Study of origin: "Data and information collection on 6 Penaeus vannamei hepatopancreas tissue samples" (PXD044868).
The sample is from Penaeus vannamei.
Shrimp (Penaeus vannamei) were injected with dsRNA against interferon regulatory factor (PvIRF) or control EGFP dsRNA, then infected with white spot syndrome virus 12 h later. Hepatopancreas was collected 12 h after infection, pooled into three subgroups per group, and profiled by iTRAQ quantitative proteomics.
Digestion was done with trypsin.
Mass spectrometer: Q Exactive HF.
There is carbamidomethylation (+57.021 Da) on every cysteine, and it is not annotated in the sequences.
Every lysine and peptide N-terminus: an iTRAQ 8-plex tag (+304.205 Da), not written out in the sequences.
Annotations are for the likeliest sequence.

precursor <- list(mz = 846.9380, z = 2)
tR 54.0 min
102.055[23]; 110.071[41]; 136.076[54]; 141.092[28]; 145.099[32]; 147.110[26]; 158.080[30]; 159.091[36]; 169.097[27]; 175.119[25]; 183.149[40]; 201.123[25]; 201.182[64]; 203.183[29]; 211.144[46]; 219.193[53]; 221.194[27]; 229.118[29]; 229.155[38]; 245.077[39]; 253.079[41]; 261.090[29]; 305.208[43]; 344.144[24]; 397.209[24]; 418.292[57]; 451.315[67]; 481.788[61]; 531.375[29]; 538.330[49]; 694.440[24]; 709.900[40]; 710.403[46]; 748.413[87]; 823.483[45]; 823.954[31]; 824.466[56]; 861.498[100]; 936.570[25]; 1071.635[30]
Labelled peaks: 748.413 -> b5+ | 861.498 -> b6+ | 1071.635 -> b8+ | 261.090 -> y2-H2O+ | 102.055 -> imm(E)
Best candidate: GSLGELPIVEDEM [0.65]
Observed mass: 1691.861 Da